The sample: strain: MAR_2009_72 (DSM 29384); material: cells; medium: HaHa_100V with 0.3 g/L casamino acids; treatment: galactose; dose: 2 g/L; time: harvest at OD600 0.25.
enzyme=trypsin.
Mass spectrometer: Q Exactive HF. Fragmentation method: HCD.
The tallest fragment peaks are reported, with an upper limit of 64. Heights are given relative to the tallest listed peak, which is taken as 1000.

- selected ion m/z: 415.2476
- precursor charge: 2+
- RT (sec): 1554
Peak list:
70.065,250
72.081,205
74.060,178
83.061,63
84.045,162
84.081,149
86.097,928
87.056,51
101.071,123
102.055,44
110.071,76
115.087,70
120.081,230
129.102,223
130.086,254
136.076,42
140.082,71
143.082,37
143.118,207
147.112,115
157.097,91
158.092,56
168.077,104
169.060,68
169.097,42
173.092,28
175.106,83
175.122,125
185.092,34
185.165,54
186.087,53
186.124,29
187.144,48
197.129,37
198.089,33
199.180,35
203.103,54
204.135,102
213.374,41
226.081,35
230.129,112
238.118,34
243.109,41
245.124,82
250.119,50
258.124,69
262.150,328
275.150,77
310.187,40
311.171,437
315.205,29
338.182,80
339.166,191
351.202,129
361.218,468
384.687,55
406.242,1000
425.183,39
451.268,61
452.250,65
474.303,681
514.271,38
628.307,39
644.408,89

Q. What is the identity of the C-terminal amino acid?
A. R (arginine).

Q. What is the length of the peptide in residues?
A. 8 residues long.

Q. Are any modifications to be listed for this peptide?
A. No, none to report.

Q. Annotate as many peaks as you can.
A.
| m/z | ion |
|---|---|
| 262.150 | y2 |
| 361.218 | y3 |
| 474.303 | y4 |
| 644.408 | y6 |
| 186.087 | b2 |
| 243.109 | b3 |
| 245.124 | y2-17 |
| 168.077 | b2-18 |
| 169.060 | b2-17 |
| 226.081 | b3-17 |
| 338.182 | b4-18 |
| 339.166 | b4-17 |
| 451.268 | b5-18 |
| 452.250 | b5-17 |
| 101.071 | a1 |
| 158.092 | a2 |
| 406.242 | p-18^2 |
| 72.081 | immonium V |
| 84.045 | immonium Q-17 |
| 86.097 | immonium L/I |

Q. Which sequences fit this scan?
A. QGGILVSR
How sure: fairly confident
Not ruled out: QGGIIVSR (doubtful)
Mass alone cannot separate the I and L versions.

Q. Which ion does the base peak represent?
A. The signal at m/z 406.242 corresponds to p-18^2, namely the whole peptide after loss of water.

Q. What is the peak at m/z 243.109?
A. m/z: 243.109 | Ion: b3 | Description: the first 3 residues (QGG), charge 1+

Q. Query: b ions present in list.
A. b2 and b3.